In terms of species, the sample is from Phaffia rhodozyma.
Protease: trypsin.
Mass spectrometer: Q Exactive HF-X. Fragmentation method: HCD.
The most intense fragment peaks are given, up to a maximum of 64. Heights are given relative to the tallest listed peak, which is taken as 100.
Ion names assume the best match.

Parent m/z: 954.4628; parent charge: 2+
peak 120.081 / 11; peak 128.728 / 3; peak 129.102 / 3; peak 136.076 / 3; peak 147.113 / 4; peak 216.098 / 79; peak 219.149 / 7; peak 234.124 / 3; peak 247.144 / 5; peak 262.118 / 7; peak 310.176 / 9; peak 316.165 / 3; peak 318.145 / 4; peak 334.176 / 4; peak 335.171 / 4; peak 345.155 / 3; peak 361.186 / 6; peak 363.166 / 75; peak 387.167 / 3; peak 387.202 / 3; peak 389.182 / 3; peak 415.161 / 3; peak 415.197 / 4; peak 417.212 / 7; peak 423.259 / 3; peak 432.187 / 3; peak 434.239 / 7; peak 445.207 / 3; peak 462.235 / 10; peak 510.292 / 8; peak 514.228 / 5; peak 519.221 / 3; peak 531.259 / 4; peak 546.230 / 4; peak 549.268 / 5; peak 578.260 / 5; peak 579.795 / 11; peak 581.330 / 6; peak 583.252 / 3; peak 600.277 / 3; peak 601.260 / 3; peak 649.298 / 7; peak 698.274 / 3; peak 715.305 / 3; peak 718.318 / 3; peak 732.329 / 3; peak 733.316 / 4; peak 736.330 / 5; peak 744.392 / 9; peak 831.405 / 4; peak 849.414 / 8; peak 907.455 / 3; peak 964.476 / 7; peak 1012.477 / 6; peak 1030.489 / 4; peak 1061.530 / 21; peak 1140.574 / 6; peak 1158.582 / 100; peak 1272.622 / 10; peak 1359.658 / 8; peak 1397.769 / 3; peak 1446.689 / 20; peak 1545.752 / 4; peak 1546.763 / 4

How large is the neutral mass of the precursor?
1906.911 Da, where the mass equals 2 times (m/z − 1.00728).

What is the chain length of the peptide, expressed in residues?
Peptide length = 17 residues.

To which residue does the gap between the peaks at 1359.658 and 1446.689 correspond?
The residue mass of serine (S) is 87.032, which matches the gap of 87.031.

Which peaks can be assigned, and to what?
147.113 = y1 +K, 310.176 = y2 +Y, 423.259 = y3 +L, 510.292 = y4 +S, 581.330 = y5 +A, 744.392 = y6 +Y, 907.455 = y7 +Y, 964.476 = y8 +G, 1061.530 = y9 +P, 1158.582 = y10 +P, 579.795 = y10²⁺, 1272.622 = y11 +N, 1359.658 = y12 +S, 1446.689 = y13 +S, 1545.752 = y14 +V, 216.098 = b2 +TN, 363.166 = b3 +F, 462.235 = b4 +V, 549.268 = b5 +S, 129.102 = y1-H2O, 1140.574 = y10-H2O, 345.155 = b3-H2O, 445.207 = b4-NH3, 732.329 = b7-H2O, 733.316 = b7-NH3, 335.171 = a3, 434.239 = a4, 219.149 = FV-CO internal, 234.124 = NF-CO internal, 247.144 = FV internal, 262.118 = NF internal, 316.165 = FVS-H2O internal, 318.145 = PGY internal, 334.176 = FVS internal, 361.186 = NFV internal, 415.197 = PPGY internal, 578.260 = PPGYY internal, 649.298 = PPGYYA internal, 120.081 = imm. F, 136.076 = imm. Y, 1546.763 = y14 13C

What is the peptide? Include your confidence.
TNFVSSNPPGYYASLYK (0.99)

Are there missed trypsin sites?
Count: 0.